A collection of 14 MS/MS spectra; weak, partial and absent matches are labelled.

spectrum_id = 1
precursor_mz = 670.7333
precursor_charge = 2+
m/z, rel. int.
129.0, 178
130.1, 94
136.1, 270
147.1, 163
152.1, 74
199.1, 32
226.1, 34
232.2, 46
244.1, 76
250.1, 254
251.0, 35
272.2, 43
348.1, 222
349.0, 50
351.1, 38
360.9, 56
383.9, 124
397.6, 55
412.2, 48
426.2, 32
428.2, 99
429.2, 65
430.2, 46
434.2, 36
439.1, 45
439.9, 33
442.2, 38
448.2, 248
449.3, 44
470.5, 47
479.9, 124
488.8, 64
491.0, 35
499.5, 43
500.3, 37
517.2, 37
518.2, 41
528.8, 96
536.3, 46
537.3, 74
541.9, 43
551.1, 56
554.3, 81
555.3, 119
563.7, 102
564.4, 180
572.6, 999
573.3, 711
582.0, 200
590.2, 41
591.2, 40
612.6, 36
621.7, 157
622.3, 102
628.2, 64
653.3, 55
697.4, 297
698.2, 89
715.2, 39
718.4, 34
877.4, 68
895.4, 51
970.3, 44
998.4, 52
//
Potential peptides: no reliable match

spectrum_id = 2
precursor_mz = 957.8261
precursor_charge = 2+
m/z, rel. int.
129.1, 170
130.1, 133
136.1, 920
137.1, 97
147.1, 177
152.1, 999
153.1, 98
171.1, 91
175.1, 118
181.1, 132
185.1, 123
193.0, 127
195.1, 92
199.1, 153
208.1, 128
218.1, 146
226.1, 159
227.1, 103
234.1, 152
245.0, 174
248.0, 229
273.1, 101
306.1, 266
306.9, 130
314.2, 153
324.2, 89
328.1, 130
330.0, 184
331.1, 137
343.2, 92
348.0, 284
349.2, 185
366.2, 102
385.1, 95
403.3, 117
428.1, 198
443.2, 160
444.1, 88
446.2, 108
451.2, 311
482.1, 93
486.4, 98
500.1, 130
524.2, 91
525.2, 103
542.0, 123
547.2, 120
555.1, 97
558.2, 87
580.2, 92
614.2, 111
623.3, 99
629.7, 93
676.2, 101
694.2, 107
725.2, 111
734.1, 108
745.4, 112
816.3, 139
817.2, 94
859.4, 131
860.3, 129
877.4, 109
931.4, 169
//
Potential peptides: {"ES(+79.97)DEDTEDAS(+79.97)ETDLAK": 0.60, "ESDEDT(+79.97)EDAS(+79.97)ETDLAK": 0.35}
Matched peaks for the leading candidate:
ion	m/z
y1+	147.1
y1-H2O+	129.1
y9-H3PO4+	931.4
b4-H3PO4+	443.2
b3-H3PO4+ or y3-NH3+	314.2
b2-H3PO4+	199.1
y2+	218.1
y8-H3PO4+	816.3
y5+	547.2
y7-H3PO4+	745.4
y4+	446.2
y6+	676.2
y8-H3PO4+ iso1	817.2
b5-H3PO4+	558.2

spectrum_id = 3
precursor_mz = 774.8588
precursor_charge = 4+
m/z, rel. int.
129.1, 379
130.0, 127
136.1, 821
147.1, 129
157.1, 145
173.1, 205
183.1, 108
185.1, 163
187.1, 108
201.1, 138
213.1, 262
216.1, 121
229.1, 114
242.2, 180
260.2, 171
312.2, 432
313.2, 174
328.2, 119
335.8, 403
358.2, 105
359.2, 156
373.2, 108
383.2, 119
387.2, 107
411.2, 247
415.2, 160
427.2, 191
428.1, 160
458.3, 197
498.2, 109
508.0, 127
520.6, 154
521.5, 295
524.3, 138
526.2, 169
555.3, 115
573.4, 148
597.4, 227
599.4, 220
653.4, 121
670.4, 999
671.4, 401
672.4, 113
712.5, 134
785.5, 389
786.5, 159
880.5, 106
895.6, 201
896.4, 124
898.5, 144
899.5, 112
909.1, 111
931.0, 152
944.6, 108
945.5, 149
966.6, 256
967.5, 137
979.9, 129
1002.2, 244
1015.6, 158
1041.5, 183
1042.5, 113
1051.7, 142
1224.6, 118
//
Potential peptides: {"IKEEVLS(+79.97)ESET(+79.97)EAHQDAAALDPDVVIK": 0.35, "IKEEVLS(+79.97)ES(+79.97)ETEAHQDAAALDPDVVIK": 0.35, "IKEEVLSES(+79.97)ET(+79.97)EAHQDAAALDPDVVIK": 0.25}
Matched peaks for the leading candidate:
ion	m/z
y6+	670.4
y6++	335.8
y6+ iso1	671.4
y7+	785.5
y1-H2O+	129.1
b5+	599.4
y4+	458.3
b2+	242.2
y2+	260.2
y7+ iso1	786.5
b18-H3PO4++	1015.6
y3+	359.2
y5+	573.4
y8+	898.5
b6+	712.5
y1+	147.1
b17-H3PO4++	979.9
y6-NH3+	653.4
b10+	1224.6
y5-H2O+	555.3
y14+++	498.2
b16-H3PO4++	944.6
y8-H2O+ or b23+++	880.5

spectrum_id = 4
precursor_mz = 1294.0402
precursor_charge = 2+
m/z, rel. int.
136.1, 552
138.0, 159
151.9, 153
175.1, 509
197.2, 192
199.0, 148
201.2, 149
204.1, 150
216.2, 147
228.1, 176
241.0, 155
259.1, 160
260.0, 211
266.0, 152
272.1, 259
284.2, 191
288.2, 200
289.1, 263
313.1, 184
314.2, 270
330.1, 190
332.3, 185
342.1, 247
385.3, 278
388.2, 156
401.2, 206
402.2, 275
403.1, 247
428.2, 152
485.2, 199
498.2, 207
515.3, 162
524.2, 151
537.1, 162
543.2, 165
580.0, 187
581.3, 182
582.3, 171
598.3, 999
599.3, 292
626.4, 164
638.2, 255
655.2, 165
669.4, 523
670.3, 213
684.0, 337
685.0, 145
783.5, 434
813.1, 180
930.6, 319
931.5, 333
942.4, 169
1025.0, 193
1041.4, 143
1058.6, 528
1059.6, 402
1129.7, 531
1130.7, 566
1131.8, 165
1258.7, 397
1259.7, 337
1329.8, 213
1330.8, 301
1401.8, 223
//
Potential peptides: unknown

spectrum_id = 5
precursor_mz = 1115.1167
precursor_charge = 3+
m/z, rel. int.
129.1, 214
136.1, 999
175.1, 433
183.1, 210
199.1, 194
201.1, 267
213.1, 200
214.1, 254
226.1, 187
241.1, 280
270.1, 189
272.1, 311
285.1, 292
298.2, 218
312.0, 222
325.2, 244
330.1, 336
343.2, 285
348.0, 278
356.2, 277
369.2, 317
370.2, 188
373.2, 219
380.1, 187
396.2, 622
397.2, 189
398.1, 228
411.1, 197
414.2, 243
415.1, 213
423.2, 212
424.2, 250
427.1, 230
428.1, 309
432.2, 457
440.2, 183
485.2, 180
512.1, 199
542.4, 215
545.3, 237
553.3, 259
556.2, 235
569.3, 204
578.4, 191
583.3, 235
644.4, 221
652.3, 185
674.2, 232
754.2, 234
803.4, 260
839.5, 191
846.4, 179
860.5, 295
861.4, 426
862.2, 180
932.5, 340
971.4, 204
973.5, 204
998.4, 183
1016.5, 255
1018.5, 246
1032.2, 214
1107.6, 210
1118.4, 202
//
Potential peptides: none found

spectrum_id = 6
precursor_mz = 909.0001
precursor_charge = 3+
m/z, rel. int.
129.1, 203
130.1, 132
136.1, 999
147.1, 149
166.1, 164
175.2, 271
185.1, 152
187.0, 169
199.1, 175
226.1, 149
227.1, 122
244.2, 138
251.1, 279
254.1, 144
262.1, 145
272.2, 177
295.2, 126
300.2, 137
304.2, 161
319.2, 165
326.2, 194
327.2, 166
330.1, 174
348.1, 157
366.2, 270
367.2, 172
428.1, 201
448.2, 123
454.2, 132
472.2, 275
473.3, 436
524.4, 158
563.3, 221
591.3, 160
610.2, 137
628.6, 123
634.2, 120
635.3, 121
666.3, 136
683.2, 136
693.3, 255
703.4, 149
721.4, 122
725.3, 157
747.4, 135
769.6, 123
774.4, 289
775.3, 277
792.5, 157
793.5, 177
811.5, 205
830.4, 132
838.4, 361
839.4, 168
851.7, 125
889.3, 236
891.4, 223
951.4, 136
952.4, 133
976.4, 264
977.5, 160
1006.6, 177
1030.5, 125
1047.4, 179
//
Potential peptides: {"IHDLEDDLEMS(+79.97)SDAS(+79.97)DASGEEGSR": 0.35, "IHDLEDDLEMS(+79.97)SDASDAS(+79.97)GEEGSR": 0.25, "IHDLEDDLEMSS(+79.97)DASDAS(+79.97)GEEGSR": 0.15, "IHDLEDDLEMSS(+79.97)DAS(+79.97)DASGEEGSR": 0.15}
Matched peaks for the leading candidate:
ion	m/z
b7+	838.4
y8-H2O+ or y15-H3PO4++	774.4
b2+	251.1
y1+	175.2
b3+	366.2
y10-H3PO4+	976.4
y11-H3PO4+	1047.4
b7+ iso1	839.4
y3+	319.2
y10-H3PO4+ iso1	977.5
b3-H2O+	348.1
y8+	792.5
y2+	262.1
y2-H2O+	244.2
b8+	951.4
y4+	448.2
y7+	721.4
y6+	634.2

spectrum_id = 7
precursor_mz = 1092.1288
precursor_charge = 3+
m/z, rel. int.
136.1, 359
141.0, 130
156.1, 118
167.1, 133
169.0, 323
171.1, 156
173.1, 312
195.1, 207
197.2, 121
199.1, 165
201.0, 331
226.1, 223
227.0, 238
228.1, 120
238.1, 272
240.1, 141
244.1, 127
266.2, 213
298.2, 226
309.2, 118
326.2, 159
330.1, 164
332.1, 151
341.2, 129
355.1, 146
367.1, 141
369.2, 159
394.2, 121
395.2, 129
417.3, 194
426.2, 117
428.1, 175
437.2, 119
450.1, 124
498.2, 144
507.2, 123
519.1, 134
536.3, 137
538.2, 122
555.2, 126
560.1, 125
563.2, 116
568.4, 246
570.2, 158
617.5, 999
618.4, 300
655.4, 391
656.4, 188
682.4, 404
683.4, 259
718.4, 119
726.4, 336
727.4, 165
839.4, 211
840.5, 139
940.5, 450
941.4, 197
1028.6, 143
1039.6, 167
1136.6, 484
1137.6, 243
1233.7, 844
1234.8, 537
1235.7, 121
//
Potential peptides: no confident match

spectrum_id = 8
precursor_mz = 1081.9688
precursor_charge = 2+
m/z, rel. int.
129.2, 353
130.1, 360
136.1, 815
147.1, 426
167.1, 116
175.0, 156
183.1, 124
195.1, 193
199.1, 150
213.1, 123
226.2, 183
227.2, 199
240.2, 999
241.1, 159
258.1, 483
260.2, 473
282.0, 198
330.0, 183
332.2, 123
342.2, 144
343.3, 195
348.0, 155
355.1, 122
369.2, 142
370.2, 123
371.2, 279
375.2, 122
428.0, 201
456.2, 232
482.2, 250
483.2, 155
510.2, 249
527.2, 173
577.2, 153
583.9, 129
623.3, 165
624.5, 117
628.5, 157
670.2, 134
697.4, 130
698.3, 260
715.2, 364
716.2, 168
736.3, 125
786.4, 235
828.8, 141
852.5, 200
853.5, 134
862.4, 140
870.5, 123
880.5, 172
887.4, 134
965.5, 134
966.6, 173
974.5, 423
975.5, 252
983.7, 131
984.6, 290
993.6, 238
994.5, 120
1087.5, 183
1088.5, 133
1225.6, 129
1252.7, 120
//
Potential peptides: no peptide assigned

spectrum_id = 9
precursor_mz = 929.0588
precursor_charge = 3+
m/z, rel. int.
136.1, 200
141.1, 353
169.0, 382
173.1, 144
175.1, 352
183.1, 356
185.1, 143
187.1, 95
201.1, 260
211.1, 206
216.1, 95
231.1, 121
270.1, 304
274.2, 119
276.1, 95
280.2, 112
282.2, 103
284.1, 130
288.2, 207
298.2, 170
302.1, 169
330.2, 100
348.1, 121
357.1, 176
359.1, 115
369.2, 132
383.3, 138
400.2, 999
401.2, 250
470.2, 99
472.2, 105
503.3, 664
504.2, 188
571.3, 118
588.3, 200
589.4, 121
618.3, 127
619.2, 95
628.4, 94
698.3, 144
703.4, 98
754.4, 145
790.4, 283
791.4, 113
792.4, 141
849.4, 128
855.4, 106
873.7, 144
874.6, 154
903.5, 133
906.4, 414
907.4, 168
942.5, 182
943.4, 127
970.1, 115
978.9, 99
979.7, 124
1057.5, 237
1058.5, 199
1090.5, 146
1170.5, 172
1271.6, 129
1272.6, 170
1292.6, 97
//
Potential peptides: {"APLSFTNPLHSDDSDS(+79.97)DGGSSDGAVTR": 0.60, "APLSFTNPLHSDDS(+79.97)DSDGGSSDGAVTR": 0.25, "APLSFTNPLHS(+79.97)DDSDSDGGSSDGAVTR": 0.10}
Matched peaks for the leading candidate:
ion	m/z
y5+	503.3
y10+	906.4
b2+	169.0
a2+	141.1
y1+	175.1
b15-H2O++	790.4
y5+ iso1	504.2
b23++ or y12-H2O+	1170.5
y10+ iso1	907.4
y12-H3PO4+	1090.5
b13++	698.3
y8+	792.4
b4+	369.2
y9+	849.4
y6+	618.3
y19++	979.7
b3+	282.2
a7+	703.4
y14-H3PO4+	1292.6
y2+	276.1

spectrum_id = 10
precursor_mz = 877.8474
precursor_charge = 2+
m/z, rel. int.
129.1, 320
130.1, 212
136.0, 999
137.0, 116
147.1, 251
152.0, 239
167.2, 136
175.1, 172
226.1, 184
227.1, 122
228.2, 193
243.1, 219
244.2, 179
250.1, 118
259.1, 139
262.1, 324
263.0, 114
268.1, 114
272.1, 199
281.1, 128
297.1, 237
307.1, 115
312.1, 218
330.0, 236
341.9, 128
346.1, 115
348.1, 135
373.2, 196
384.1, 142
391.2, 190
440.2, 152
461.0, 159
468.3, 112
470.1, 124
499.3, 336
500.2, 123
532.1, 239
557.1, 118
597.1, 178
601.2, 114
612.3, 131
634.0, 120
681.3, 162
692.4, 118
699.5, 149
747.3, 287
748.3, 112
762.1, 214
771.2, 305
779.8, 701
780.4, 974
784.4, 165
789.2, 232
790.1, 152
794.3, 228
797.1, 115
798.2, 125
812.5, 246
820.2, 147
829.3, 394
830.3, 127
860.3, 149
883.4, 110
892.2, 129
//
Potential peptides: {"RAS(+79.97)SDLSIASS(+79.97)EEDK": 0.25, "RASS(+79.97)DLSIASS(+79.97)EEDK": 0.25, "RAS(+79.97)SDLSIAS(+79.97)SEEDK": 0.25, "RASS(+79.97)DLSIAS(+79.97)SEEDK": 0.20}
Matched peaks for the leading candidate:
ion	m/z
parent-H3PO4++	829.3
b5-H3PO4+	499.3
y2+	262.1
a1+	129.1
y7-H3PO4+	747.3
y1+	147.1
b8-H3PO4+	812.5
b3-H3PO4+	297.1
y3-H2O+	373.2
b2+	228.2
y3+	391.2
b5+	597.1
y8-H3PO4+	860.3
b4-H3PO4+	384.1
b6-H3PO4+	612.3
b5-H3PO4+ iso1	500.2
y7-H3PO4+ iso1	748.3
b9-H3PO4+	883.4

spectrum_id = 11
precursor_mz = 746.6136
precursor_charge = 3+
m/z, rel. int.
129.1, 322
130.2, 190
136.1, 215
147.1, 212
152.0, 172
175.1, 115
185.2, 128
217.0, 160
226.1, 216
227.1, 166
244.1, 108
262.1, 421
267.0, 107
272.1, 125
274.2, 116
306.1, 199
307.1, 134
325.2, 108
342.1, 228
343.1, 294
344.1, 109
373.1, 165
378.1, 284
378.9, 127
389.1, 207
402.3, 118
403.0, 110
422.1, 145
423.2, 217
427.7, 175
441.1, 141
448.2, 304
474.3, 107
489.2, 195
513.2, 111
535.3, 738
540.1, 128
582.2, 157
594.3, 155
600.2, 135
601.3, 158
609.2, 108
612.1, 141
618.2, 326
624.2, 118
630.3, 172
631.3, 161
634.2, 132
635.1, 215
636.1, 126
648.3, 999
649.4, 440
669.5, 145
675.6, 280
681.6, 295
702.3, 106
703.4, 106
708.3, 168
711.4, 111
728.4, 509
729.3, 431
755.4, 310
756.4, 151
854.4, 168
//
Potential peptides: {"QRGS(+79.97)ETDTDSEVHESAS(+79.97)DK": 0.40, "QRGS(+79.97)ETDTDSEVHES(+79.97)ASDK": 0.20, "QRGSET(+79.97)DTDSEVHESAS(+79.97)DK": 0.10, "QRGSETDT(+79.97)DSEVHESAS(+79.97)DK": 0.10, "other": 0.20}
Matched peaks for the leading candidate:
ion	m/z
y2+	262.1
y6-H3PO4+	618.2
y1-H2O+	129.1
y7-H3PO4+	755.4
b3+	342.1
y1+	147.1
y5-H3PO4+	489.2
y8-H3PO4+ or b7+	854.4
y4-H3PO4+	402.3
b3-NH3+	325.2

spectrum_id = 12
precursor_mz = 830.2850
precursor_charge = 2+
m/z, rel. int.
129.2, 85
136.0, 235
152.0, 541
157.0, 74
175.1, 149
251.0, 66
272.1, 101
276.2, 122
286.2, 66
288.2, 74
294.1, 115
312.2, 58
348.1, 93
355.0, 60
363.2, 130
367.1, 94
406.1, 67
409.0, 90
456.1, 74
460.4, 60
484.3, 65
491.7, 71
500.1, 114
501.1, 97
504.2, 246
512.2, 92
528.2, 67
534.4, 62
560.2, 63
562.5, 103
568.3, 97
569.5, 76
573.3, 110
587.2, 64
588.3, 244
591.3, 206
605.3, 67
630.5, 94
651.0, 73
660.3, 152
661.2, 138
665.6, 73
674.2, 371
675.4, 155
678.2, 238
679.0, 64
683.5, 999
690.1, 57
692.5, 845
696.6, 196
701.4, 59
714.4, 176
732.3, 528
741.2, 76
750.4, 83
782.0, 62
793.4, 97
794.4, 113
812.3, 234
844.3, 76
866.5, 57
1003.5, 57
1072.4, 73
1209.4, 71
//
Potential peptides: {"RHS(+79.97)HS(+79.97)HS(+79.97)PMSTR": 0.85, "RHS(+79.97)HS(+79.97)HSPMS(+79.97)TR": 0.05}
Matched peaks for the leading candidate:
ion	m/z
y5+	591.3
y6-H3PO4+	660.3
y1+	175.1
y3+ or b3-H3PO4+	363.2
y2+ or b2-H2O+	276.2
b2+	294.1
y5-H2O+	573.3
a1+	129.2
y6-NH3+	741.2
y1-H2O+	157.0

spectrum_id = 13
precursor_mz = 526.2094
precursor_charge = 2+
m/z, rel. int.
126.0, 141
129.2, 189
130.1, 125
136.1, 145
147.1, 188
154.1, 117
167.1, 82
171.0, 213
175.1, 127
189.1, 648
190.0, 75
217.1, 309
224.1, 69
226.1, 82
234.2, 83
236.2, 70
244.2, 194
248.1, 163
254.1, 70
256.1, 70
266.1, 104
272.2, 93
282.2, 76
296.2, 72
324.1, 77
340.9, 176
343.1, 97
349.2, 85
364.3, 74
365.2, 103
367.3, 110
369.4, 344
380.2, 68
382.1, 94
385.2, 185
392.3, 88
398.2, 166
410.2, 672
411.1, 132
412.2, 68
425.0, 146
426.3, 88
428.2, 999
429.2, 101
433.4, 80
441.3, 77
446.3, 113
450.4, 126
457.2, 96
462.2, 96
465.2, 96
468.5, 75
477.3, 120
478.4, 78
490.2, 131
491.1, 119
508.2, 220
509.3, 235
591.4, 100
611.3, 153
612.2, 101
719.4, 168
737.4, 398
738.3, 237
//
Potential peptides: {"SEGS(+79.97)PEHTK": 0.99}
Matched peaks:
ion	m/z
a2+	189.1
y7-H3PO4+	737.4
y7-H3PO4++	369.4
b2+	217.1
y7-H3PO4+ iso1	738.3
y1+	147.1
y3+	385.2
y2+	248.1
y5+	611.3
parent-H3PO4++	477.3
b4-H3PO4+	343.1
b4+	441.3
b3-H2O+	256.1

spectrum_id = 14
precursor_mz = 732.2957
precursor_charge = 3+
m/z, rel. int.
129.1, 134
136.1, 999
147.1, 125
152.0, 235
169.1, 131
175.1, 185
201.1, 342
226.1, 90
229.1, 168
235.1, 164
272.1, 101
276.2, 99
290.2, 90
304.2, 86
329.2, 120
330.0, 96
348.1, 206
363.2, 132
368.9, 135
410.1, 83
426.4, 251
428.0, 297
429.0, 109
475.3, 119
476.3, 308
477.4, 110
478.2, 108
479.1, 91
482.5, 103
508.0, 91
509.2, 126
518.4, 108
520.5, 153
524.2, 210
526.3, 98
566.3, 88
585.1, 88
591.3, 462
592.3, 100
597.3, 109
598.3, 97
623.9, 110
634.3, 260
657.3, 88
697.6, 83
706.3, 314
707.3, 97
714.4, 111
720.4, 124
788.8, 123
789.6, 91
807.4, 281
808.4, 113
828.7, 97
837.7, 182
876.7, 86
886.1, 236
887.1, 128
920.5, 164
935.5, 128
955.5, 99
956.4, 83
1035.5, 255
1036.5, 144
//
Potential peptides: {"VEPPHS(+79.97)S(+79.97)HEDLTDDLSTR": 0.98}
Matched peaks:
ion	m/z
y5+	591.3
a2+	201.1
y6+	706.3
y4+	476.3
y7+	807.4
y9+	1035.5
y1+	175.1
b2+	229.1
y8+	920.5
y9+ iso1	1036.5
y3+	363.2
y15++	935.5
y7+ iso1	808.4
y4+ iso1	477.4
y9++	518.4
y5+ iso1	592.3
y2+	276.2
y6+ iso1	707.3

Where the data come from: The sample comes from Mus musculus. Instrument used: Orbitrap Fusion Lumos. The fragment scans are low resolution (about ±0.5 m/z).